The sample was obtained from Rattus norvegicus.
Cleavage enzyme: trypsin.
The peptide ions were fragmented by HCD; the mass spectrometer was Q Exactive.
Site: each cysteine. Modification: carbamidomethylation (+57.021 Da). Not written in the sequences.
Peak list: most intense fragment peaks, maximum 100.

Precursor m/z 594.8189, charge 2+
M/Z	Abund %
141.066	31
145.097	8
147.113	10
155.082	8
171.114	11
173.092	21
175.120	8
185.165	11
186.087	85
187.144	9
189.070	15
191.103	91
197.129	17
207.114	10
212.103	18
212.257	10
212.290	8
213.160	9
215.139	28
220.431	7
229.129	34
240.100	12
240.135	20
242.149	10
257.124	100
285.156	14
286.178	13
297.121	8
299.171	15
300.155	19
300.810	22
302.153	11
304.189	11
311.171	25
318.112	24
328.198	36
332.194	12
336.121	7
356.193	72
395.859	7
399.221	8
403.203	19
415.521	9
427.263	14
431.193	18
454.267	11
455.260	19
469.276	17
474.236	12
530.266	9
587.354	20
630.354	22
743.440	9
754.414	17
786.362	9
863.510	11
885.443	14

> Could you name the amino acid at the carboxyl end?
A, alanine.

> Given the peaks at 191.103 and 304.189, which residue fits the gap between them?
The two peaks differ by 113.086; this matches leucine or isoleucine (L/I), residue mass 113.084.

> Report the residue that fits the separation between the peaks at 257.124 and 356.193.
The gap amounts to 99.069; the matching residue is valine (V) at residue mass 99.068.

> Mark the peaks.
y2 +TA (191.103); y3 +L (304.189); b3 +GGA (186.087); b4 +A (257.124); b5 +V (356.193); b6 +V (455.260); b9 +LEG (754.414); b10 +M (885.443); y2-H2O (173.092); y3-H2O (286.178); y5-H2O (474.236); a4 (229.129); a5 (328.198); a6 (427.263); int AV (171.114); int VL-CO (185.165); int LT-CO (187.144); int GM (189.070); int LT-H2O (197.129); int VL (213.160); int LT (215.139); int AAV (242.149); int GAAV (299.171); int LEG (300.155); int GML (302.153); int EGM (318.112); int VLEG (399.221); int GMLT (403.203); int LEGM (431.193)

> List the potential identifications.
{"GGAAVVLEGMLTA": "secure"}